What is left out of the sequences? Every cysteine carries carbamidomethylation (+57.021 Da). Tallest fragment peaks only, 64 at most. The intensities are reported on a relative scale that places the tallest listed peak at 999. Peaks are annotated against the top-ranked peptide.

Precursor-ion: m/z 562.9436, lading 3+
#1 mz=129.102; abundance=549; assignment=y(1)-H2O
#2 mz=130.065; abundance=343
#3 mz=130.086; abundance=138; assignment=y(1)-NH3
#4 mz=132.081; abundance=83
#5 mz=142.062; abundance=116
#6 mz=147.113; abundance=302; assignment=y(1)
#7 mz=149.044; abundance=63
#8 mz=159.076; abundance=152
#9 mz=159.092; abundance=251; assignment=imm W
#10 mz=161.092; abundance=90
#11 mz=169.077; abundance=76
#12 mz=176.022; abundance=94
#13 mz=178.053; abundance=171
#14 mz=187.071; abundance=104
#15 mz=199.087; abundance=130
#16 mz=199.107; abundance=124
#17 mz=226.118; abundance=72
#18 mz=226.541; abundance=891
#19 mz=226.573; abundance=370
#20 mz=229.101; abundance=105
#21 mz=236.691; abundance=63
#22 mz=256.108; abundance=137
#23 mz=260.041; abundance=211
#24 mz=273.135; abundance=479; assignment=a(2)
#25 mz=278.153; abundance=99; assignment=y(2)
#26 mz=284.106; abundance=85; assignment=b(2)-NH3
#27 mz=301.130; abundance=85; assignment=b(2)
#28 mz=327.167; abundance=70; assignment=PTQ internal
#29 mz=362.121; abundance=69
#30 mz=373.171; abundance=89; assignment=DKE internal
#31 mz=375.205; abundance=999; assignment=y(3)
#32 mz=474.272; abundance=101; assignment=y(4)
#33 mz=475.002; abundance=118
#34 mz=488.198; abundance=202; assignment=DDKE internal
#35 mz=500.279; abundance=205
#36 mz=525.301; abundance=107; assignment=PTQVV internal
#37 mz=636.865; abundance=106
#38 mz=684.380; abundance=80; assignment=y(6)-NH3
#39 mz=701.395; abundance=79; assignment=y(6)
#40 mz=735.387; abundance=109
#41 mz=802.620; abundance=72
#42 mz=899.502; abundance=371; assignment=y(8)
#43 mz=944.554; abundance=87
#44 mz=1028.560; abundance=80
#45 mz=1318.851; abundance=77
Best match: NWDDKEPTQVVPMK
Confidence: confident, 99%
PTMs: none; Elemental formula: C74H115N19O24S; Share of listed intensity explained: 49%; Bonds covered: 7 of 13; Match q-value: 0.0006; Protein match: pullulanase (pulA, Q9XDB5); Location: 261-274; Measured neutral mass: 1685.809 Da; Stretches of unproven order: N1-W2, D3-E6, P7-T8, Q9-V10

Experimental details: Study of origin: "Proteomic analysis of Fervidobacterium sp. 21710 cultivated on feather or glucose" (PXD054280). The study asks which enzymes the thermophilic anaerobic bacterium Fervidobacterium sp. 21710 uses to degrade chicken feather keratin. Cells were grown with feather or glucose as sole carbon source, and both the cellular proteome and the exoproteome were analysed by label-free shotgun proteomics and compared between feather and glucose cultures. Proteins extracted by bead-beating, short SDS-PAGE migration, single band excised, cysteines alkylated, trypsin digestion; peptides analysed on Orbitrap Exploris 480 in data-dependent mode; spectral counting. Conditions of this sample: organism: Fervidobacterium sp; strain: DSM 21710; genome: CP126500. The proteins had been digested by trypsin. Data were collected on Orbitrap Exploris 480.